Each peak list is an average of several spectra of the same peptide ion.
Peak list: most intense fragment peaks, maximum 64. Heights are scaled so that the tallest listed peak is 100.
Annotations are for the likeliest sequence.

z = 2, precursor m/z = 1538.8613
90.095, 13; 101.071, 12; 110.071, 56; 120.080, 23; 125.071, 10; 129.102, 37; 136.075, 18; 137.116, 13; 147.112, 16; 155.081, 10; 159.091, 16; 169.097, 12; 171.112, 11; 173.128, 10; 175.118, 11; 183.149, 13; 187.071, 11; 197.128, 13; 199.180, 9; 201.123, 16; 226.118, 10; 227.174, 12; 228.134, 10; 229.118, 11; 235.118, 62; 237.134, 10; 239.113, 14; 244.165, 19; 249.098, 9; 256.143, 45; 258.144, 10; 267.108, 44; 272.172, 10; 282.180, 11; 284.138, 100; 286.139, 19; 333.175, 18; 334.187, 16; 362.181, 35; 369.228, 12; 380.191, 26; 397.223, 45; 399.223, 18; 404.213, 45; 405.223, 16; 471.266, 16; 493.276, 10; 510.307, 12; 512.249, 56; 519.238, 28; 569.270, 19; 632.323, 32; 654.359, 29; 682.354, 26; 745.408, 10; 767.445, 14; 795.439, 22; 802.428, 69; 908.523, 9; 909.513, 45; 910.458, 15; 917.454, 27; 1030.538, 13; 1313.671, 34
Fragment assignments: 175.118 y1+ +R, 272.172 y2+ +P, 471.266 y4+ +AQ, 909.513 y8+, 682.354 y6-NH3+, 795.439 y7-NH3+, 101.071 Q immonium, 110.071 H immonium
Putative peptide: IKQPHVAIQADVDDVLAQLIPLVEAQPR [low, 60%]

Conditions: The sample derives from Escherichia coli. Fragmentation technique: HCD.